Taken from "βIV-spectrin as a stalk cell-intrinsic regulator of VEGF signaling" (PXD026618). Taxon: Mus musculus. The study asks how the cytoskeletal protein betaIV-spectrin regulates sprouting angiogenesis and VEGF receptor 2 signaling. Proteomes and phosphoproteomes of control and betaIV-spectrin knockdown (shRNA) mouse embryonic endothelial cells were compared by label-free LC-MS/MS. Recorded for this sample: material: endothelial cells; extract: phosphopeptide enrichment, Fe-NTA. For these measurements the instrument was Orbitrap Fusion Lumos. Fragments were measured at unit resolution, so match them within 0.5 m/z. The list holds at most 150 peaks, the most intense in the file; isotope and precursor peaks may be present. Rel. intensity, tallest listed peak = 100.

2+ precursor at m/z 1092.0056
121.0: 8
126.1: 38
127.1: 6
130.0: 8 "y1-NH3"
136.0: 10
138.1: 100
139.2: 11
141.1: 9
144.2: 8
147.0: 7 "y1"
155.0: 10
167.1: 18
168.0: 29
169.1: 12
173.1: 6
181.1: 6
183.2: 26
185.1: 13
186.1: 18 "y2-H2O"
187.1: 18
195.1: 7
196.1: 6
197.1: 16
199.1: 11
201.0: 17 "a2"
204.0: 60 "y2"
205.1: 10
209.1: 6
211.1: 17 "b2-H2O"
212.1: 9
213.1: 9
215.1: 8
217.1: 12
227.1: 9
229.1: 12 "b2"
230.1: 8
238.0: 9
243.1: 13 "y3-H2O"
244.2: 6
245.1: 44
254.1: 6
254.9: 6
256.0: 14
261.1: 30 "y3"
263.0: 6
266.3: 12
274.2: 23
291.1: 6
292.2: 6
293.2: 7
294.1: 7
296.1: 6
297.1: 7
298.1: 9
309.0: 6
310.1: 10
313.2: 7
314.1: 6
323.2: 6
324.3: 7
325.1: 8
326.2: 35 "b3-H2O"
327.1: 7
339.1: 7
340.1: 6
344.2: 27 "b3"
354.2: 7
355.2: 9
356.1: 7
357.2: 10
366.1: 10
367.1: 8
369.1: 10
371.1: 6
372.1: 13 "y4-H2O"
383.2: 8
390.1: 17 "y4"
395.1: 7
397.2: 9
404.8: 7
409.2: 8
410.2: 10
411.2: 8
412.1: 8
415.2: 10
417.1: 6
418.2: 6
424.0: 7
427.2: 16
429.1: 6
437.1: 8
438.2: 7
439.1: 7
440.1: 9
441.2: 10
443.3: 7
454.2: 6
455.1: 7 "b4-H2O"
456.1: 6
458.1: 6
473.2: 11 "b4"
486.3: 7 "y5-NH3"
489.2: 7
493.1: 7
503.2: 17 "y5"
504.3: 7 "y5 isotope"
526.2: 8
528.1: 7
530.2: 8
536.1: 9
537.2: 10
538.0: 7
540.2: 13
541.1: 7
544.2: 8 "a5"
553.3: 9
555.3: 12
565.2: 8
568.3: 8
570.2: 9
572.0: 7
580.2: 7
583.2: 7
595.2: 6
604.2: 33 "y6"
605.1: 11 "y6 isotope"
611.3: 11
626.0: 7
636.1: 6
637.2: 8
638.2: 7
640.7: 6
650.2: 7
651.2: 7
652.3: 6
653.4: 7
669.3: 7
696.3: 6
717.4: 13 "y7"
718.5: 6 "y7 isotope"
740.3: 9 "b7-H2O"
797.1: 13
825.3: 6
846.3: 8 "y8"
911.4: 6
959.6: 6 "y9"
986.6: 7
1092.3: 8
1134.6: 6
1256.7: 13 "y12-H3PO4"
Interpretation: EVDEVDAALS[Phospho]DLEITLEGGK (confidence 0.99)
Modified residues: phosphorylation on S10 | Theoretical neutral mass: 2181.9930 Da | Intensity explained: 26% | Protein: Fermitin family homolog 2 (Fermt2, Q8CIB5) | Position in protein: 342-361